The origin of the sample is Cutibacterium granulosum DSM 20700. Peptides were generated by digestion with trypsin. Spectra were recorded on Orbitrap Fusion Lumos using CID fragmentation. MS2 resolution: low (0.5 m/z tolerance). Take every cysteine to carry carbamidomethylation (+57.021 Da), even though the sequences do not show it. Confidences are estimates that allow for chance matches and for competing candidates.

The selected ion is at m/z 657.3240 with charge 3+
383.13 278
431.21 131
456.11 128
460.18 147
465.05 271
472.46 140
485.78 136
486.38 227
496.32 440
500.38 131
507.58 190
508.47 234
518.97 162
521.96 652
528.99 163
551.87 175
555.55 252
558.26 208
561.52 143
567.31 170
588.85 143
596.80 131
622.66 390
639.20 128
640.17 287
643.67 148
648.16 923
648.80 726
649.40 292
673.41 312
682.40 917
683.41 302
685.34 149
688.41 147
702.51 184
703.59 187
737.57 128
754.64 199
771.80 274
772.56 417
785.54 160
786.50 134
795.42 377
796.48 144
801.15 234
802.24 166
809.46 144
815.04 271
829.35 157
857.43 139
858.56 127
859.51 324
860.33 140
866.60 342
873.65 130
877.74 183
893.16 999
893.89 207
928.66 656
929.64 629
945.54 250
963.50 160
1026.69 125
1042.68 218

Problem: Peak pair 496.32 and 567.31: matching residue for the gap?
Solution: Taking the difference yields 70.99, in agreement with alanine (A), residue mass 71.04.

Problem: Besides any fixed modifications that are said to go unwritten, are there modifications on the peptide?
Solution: No, none.

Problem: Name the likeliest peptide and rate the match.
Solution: GKGWEDVTACAIDALAHR
P(correct): 99%
Competing matches: none

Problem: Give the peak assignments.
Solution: 383.13 = y3; 496.32 = y4; 558.26 = b5; 567.31 = y5; 673.41 = b6; 682.40 = y6; 683.41 = y6 isotope; 702.51 = b13²⁺; 772.56 = b7; 795.42 = y7; 796.48 = y7 isotope; 866.60 = y8; 893.16 = y16²⁺; 1026.69 = y9